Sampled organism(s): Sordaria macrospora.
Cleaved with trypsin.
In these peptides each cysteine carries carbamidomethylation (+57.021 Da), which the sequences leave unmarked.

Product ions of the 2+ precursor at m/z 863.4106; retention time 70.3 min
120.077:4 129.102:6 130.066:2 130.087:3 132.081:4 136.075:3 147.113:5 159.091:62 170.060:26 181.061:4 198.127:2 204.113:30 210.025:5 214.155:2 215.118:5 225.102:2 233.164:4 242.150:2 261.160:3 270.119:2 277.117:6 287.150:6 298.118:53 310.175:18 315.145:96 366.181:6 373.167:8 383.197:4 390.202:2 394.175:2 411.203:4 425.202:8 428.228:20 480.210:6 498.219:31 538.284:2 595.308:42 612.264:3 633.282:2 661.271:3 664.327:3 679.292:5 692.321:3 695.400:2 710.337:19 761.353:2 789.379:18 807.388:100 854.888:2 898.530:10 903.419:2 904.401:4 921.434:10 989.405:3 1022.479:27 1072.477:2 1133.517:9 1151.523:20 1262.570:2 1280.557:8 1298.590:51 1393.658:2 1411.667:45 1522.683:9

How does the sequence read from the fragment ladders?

Precursor m/z 863.4106, charge 2+, neutral mass 1724.807 Da.

y fragments, read from the C-terminus, starting with one water and one proton (19.018):
y1 147.113: +128.095 = K
y2 310.175: +163.062 = Y
y3 425.202: +115.027 = D
y4 538.284: +113.082 = L/I
y5 595.308: +57.024 = G
y6 710.337: +115.029 = a gap consistent with D
y7 807.388: +97.051 = P
y8 921.434: +114.046 = N
y9 1022.479: +101.045 = T
y10 1151.523: +129.044 = E
y11 1298.590: +147.067 = F
y12 1411.667: +113.077 = L/I
The whole peptide (MH+) lies 314.15 above the last y ion, matching possibly Q + W

With a proton (1.007) as the starting point, the b ladder from the N-terminus reads:
b2 315.145: +314.138 = possibly Q + W
b3 428.228: +113.083 = L/I

Reading, N- to C-terminus: <314.138>LFETNP<115.029>GLDYK (unresolved stretches are given as masses). L = Leu or Ile.

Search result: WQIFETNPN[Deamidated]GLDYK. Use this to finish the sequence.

WQ accounts for the 314.138 gap (calc. 314.138).
N[Deamidated] accounts for the 115.029 gap (calc. 115.027).
Whole peptide: calculated 1724.805 Da, measured 1724.807.

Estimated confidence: near certain, 99%
Interpreted peaks: 129.102 is y1-H2O+, 130.087 is y1-NH3+, 136.075 is imm Y, 147.113 is y1+, 159.091 is imm W, 214.155 is int(QI-CO), 233.164 is int(IF-CO), 242.150 is int(QI), 261.160 is int(IF), 277.117 is int(FE), 287.150 is a2+, 298.118 is b2-NH3+, 310.175 is y2+, 315.145 is b2+, 390.202 is int(IFE), 411.203 is b3-NH3+, 425.202 is y3+, 428.228 is b3+, 498.219 is int(PN[Deamidated]GLD), 538.284 is y4+, 595.308 is y5+, 692.321 is y6-H2O+, 710.337 is y6+, 789.379 is y7-H2O+, 807.388 is y7+, 854.888 is precursor-NH3++, 903.419 is y8-H2O+, 904.401 is y8-NH3+, 921.434 is y8+, 1022.479 is y9+, 1133.517 is y10-H2O+, 1151.523 is y10+, 1298.590 is y11+, 1393.658 is y12-H2O+, 1411.667 is y12+